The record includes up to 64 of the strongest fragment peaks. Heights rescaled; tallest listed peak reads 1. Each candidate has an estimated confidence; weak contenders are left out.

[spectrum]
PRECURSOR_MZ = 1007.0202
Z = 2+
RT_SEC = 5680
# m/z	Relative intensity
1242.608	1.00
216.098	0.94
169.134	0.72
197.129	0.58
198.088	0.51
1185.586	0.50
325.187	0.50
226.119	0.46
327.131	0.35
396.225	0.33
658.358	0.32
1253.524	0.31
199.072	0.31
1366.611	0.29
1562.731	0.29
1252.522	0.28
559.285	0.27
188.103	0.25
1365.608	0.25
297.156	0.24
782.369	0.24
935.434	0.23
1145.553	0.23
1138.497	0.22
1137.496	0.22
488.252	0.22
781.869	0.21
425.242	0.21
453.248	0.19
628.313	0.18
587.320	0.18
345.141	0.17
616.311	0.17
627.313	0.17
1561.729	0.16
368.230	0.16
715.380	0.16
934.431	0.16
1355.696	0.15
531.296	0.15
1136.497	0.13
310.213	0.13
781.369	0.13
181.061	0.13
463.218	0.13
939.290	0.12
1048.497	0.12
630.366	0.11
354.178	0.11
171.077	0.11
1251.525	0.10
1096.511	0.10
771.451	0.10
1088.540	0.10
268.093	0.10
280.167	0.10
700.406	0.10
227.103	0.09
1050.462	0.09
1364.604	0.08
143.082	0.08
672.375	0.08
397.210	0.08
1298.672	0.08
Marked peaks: y8 = 1048.50, y9 +P = 1145.55, y10 +P = 1242.61, y11 +L = 1355.70, b3 +APQ = 297.16, b4 +V = 396.23, b5 +Y = 559.29, b6 +V = 658.36, a4 = 368.23, a5 = 531.30, a6 = 630.37, internal VLP = 310.21, internal PQV = 325.19, internal PQVY = 488.25, internal PQVYV = 587.32, internal PQVYVL = 700.41
Call: APQVYVLPPPEEEMTK(cam)K - 20% or APQVYVLPPPEEEM(cam)TKK - 10% or something else - 70%

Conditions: Peptides were produced with trypsin as the protease. The measurements used Q Exactive HF as the mass spectrometer and HCD for fragmentation.